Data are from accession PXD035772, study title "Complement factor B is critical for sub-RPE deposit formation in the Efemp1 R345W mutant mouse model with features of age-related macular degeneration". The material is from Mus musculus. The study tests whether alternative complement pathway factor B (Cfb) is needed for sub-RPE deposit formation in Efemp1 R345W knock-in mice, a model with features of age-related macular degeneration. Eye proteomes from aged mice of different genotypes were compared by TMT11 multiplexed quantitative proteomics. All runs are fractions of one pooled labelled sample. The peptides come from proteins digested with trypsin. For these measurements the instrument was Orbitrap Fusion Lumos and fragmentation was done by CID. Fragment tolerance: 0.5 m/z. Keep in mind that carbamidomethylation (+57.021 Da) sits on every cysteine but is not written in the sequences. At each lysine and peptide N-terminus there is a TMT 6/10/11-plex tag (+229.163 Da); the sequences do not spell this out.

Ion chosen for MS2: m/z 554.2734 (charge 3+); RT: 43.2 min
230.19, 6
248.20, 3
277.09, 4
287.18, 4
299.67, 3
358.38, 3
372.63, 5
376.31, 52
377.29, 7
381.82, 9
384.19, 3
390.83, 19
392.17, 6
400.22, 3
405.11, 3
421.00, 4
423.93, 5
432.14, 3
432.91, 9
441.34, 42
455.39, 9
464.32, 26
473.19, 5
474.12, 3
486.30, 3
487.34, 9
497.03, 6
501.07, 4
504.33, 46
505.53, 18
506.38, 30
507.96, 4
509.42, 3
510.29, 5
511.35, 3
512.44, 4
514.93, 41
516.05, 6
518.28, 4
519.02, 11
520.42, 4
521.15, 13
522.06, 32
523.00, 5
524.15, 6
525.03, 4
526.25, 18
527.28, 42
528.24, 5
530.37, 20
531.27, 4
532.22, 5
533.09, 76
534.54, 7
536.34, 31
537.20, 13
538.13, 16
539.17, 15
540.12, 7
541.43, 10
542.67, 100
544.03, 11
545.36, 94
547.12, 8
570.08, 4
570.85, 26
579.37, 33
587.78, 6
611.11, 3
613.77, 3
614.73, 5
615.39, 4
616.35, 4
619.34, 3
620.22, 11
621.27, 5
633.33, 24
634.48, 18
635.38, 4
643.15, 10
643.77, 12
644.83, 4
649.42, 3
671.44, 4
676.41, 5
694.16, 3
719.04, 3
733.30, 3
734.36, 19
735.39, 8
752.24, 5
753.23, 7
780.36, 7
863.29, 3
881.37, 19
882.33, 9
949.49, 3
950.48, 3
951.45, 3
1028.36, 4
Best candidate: QDFNM[+15.9949]M[+15.9949]EQK
Match probability: 0.99
Modifications: oxidation on M5 and oxidation on M6
Precursor error: -1.1 ppm
Matched intensity: 34%
Backbone bonds with an ion: 7 of 8
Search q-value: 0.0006
Taxon: Mus musculus
Order not shown by the fragments: Q1-D2
Ion assignments: y1 at 376.31, y2 at 504.33, y3 at 633.33, y4 at 780.36, y4²⁺ at 390.83, y5²⁺ at 464.32, y6²⁺ at 521.15, b2 at 473.19, b3 at 620.22, b4 at 734.36, b5 at 881.37, b5²⁺ at 441.34, b6 at 1028.36, b6²⁺ at 514.93, b7²⁺ at 579.37, y2-H2O at 486.30, y2-NH3 at 487.34, y3-H2O at 615.39, y4-H2O²⁺ at 381.82, y5-H2O²⁺ at 455.39, b8²⁺ or y8-H2O²⁺ at 643.15, y1+i at 377.29, b3+i at 621.27, b4+i at 735.39, b5+i at 882.33